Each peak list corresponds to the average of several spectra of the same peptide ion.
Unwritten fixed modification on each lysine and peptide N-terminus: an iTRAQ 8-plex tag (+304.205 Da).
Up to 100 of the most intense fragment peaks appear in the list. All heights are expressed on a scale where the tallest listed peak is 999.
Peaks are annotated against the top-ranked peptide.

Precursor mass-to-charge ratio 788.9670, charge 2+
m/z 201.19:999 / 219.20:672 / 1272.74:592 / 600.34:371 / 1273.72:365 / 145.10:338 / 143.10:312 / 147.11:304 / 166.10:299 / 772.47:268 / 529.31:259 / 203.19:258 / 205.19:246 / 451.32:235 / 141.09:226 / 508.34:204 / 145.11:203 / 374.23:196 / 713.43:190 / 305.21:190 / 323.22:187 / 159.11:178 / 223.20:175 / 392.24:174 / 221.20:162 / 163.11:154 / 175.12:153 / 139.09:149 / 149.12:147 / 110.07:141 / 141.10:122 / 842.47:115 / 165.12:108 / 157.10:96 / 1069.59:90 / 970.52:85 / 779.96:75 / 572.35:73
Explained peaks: 451.32 (y1) | 508.34 (y2) | 392.24 (b1) | 529.31 (b2) | 600.34 (b3) | 713.43 (b4) | 842.47 (b5) | 970.52 (b6) | 1069.59 (b7) | 572.35 (a3) | 779.96 (p-H2O 2+) | 110.07 (Imm-H) | 305.21 (whole tag)
Potential peptides:
* SHAIEQVGK (99%)
Mods: only the fixed ones
Formula: C55[13C]14H117N19[15N]2O20
Explained intensity: 24%
Protein match: Ketol-acid reductoisomerase (NADP(+)) (ilvC, P05793)
Residues: 467-475
Taxon: Escherichia coli

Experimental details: The origin of the sample is Escherichia coli. Fragmentation was done with HCD.